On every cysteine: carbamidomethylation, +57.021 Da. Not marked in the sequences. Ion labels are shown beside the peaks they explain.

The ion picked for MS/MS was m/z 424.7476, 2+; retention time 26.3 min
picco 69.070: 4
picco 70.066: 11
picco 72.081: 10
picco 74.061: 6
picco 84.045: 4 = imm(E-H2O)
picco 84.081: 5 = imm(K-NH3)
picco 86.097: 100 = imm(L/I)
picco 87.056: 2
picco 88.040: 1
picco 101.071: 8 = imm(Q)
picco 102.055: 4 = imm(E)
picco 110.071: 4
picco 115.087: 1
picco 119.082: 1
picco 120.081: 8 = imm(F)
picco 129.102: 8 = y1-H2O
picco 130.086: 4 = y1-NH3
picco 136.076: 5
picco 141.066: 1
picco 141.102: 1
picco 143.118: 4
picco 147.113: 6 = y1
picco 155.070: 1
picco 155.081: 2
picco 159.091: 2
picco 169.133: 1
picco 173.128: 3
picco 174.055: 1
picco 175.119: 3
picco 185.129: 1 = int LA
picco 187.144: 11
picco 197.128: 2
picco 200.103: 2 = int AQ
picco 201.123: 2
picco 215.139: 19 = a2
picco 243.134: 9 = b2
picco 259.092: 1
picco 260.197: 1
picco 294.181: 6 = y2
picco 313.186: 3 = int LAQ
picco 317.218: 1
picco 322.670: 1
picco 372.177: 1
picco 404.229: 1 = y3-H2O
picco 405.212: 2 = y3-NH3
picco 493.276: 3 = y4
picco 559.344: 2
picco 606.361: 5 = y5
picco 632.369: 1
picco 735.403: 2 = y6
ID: IELAQFK
Estimated confidence: confident, 99%
Mods: none | Calculated mass: 847.4804 Da | Error: +0.3 ppm | Bonds covered: 5 of 6 | Source protein: Protein phosphatase CheZ (cheZ, B6EJB8) | Residues: 123-129 | Protein's organism: Aliivibrio salmonicida | Order not fixed by the main ion series: A4-Q5

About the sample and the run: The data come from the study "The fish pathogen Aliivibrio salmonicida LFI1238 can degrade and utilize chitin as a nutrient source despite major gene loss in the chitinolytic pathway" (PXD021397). The biological source of the sample is Aliivibrio salmonicida LFI1238. Conditions of this sample: strain: LFI1238; medium: minimal medium with 1% beta-chitin as sole carbon source; time: mid-exponential phase. Digest: trypsin. Run on Q Exactive, fragmented with HCD.